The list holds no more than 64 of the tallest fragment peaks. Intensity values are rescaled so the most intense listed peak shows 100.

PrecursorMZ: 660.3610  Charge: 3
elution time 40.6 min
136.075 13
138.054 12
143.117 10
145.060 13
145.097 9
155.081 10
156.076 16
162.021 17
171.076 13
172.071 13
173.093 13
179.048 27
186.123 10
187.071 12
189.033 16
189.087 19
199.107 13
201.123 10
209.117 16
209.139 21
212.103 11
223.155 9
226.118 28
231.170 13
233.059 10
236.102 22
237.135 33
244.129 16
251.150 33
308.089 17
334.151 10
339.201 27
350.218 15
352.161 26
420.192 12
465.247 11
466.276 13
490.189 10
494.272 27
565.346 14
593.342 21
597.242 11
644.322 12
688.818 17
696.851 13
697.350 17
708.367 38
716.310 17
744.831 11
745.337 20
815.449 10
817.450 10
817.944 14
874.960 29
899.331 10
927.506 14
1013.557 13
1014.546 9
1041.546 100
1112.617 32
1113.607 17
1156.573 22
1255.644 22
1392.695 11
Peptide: DKLHVDPENFRLLGNVL - 90%
Precursor error: -1.2 ppm; Bonds covered: 6 of 16; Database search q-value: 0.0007
Peak annotations:
226.12	b2-H2O
231.17	y2
244.13	b2
339.20	b3-H2O
466.28	a4
494.27	b4
565.35	a5
593.34	b5
708.37	b6
817.94	b14^2+
874.96	b15^2+

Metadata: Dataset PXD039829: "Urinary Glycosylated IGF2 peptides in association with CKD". The biological source of the sample is Homo sapiens. Digestion protocol: none (no protease).